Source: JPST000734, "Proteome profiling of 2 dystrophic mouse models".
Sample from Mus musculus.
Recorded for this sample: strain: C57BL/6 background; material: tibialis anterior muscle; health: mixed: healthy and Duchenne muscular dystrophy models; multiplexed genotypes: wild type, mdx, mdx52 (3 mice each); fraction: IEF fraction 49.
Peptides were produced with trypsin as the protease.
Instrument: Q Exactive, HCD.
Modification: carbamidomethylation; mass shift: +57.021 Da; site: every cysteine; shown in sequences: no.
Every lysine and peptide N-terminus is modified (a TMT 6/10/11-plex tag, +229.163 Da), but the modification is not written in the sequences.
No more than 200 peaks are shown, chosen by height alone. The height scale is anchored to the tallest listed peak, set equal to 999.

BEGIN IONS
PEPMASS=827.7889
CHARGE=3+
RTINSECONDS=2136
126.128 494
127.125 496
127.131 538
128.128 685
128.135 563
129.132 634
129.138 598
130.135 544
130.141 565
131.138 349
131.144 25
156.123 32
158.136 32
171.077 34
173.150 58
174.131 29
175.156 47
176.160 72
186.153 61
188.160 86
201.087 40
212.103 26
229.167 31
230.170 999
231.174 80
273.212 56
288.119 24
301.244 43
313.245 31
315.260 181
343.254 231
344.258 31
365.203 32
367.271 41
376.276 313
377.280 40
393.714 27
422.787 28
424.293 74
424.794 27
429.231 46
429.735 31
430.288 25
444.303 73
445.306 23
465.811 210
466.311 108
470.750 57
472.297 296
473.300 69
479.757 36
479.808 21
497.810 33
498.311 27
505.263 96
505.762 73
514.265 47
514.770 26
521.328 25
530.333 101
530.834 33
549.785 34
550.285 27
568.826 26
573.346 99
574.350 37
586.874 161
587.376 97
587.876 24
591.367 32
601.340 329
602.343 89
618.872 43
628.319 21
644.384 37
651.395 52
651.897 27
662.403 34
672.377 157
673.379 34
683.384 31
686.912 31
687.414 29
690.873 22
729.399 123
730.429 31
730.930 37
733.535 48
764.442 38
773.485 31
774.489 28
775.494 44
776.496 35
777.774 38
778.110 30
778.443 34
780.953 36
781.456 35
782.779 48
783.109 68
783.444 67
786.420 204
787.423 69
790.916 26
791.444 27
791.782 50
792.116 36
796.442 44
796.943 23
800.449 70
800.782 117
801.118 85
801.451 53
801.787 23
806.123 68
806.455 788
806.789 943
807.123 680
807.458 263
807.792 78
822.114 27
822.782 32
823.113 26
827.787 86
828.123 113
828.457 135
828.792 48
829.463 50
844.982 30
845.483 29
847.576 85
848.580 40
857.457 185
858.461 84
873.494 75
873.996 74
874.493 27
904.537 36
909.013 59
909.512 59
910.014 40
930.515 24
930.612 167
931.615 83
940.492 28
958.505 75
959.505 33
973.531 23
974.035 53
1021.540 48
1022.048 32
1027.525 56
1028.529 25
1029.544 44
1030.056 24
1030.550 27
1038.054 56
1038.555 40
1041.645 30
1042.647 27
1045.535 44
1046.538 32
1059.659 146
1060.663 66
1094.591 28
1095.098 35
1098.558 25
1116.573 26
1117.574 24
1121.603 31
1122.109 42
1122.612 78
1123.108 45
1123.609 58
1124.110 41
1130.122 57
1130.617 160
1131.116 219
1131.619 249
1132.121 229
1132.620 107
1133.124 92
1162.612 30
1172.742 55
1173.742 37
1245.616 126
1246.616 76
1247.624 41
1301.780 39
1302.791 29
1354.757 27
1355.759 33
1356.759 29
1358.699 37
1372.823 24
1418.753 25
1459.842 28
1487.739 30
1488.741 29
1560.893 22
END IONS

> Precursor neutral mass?
Multiplying (m/z − 1.00728) by 3 gives a neutral mass of 2480.345 Da.

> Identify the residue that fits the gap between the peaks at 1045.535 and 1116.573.
A difference of 71.038 is observed; it matches alanine (A), residue mass 71.037.

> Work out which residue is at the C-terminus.
Lysine (K).

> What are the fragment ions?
[(376.276, "y1 +K"), (733.535, "y2 +K"), (367.271, "y2 2+"), (847.576, "y3 +N"), (424.293, "y3 2+"), (497.810, "y4 2+ +M[Oxidation]"), (618.872, "y6 2+ +IE"), (343.254, "b1 +L"), (472.297, "b2 +E"), (601.340, "b3 +E"), (672.377, "b4 +A"), (729.399, "b5 +G"), (786.420, "b6 +G"), (857.457, "b7 +A"), (958.505, "b8 +T"), (1045.535, "b9 +S"), (1116.573, "b10 +A"), (1245.616, "b11 +Q[Deamidated]"), (1358.699, "b12 +I"), (1487.739, "b13 +E"), (930.612, "y4-CH4SO"), (465.811, "y4-CH4SO 2+"), (1059.659, "y5-CH4SO"), (1172.742, "y6-CH4SO"), (586.874, "y6-CH4SO 2+"), (1301.780, "y7-CH4SO"), (1372.823, "y8-CH4SO"), (1560.893, "y10-CH4SO"), (940.492, "b8-H2O"), (1027.525, "b9-H2O"), (1098.558, "b10-H2O"), (315.260, "a1"), (444.303, "a2"), (573.346, "a3"), (644.384, "a4"), (829.463, "a7"), (930.515, "a8"), (806.455, "precursor-CH4SO 3+"), (822.114, "precursor-NH3 3+"), (827.787, "precursor 3+"), (288.119, "internal SAQ[Deamidated]"), (230.170, "whole tag"), (126.128, "reporter"), (127.125, "reporter"), (127.131, "reporter"), (128.128, "reporter"), (128.135, "reporter"), (129.132, "reporter"), (129.138, "reporter"), (130.135, "reporter"), (130.141, "reporter"), (131.138, "reporter"), (131.144, "reporter"), (231.174, "whole tag M+1"), (344.258, "b1 M+1"), (377.280, "y1 M+1"), (424.794, "y3 2+ M+1"), (445.306, "a2 M+1"), (466.311, "y4-CH4SO 2+ M+1"), (473.300, "b2 M+1"), (498.311, "y4 2+ M+1"), (574.350, "a3 M+1"), (587.376, "y6-CH4SO 2+ M+1"), (587.876, "y6-CH4SO 2+ M+2"), (602.343, "b3 M+1"), (673.379, "b4 M+1"), (787.423, "b6 M+1"), (806.789, "precursor-CH4SO 3+ M+1"), (807.123, "precursor-CH4SO 3+ M+2"), (807.458, "precursor-CH4SO 3+ M+3"), (828.123, "precursor 3+ M+1"), (828.457, "precursor 3+ M+2"), (828.792, "precursor 3+ M+3"), (848.580, "y3 M+1"), (858.461, "b7 M+1"), (931.615, "y4-CH4SO M+1"), (959.505, "b8 M+1"), (1028.529, "b9-H2O M+1"), (1046.538, "b9 M+1"), (1060.663, "y5-CH4SO M+1"), (1117.574, "b10 M+1"), (1173.742, "y6-CH4SO M+1"), (1246.616, "b11 M+1"), (1247.624, "b11 M+2"), (1302.791, "y7-CH4SO M+1"), (1488.741, "b13 M+1")]

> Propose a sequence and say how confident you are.
LEEAGGATSAQ[Deamidated]IEM[Oxidation]NKK
Est. probability: 99%

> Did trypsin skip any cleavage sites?
Missed sites: 1, after K16.

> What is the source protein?
Myosin-2 (Myh2, G3UW82), residues 1157 to 1173; number of other genes with the same peptide: 2.